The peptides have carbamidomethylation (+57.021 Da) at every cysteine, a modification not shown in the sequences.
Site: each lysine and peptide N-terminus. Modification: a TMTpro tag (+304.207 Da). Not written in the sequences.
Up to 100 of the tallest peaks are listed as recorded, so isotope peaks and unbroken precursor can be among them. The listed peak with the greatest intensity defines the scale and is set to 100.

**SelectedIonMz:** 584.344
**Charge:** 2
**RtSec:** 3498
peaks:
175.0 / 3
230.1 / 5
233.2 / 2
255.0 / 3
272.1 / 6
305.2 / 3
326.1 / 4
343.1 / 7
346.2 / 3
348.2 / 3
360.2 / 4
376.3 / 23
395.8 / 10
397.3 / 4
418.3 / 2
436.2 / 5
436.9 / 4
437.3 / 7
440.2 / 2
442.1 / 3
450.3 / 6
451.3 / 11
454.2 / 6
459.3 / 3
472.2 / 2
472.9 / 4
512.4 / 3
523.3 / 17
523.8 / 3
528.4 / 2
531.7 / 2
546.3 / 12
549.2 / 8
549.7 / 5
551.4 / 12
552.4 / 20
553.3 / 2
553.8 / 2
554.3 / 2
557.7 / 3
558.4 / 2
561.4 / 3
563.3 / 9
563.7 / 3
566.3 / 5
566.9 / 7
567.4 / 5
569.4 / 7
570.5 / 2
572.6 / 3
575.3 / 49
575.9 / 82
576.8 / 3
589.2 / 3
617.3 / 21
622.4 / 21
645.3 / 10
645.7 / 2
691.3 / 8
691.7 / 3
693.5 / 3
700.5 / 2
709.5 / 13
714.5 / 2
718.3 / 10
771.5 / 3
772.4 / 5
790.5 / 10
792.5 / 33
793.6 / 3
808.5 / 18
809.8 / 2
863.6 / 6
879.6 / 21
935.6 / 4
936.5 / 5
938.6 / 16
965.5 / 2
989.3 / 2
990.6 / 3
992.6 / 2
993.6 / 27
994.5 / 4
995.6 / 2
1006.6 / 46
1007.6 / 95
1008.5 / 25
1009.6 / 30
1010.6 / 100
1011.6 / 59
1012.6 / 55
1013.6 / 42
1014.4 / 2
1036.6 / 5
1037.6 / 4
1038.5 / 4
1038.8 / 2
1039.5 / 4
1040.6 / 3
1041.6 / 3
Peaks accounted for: 175.0 is y1; 272.1 is y2-NH3; 343.1 is y3-NH3; 348.2 is a1; 360.2 is y3; 376.3 is b1; 459.3 is y4; 523.3 is b2; 546.3 is y5; 575.3 is p-H2O++; 622.4 is b3; 645.3 is y6; 691.3 is b4-H2O; 709.5 is b4; 790.5 is b5-H2O; 792.5 is y7; 793.6 is y7 M+1; 808.5 is b5; 879.6 is b6; 993.6 is b7; 994.5 is b7 M+1
Best candidate: AFVSVANR - confident
PTMs: only the fixed ones; Formula: C46[13C]7H87N13[15N]2O14; Explained intensity: 26%; Cleavages seen: 7 of 7; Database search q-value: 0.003; Neutral mass: 1166.673 Da; Stretches of unproven order: none

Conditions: The biological source of the sample is Streptomyces formicae. Sample conditions: material: whole-cell biomass; medium: SFM agar; time: 5 days growth. Digestion enzyme: trypsin. These are CID spectra acquired on Orbitrap Eclipse. Fragment m/z values are accurate only to about 0.5.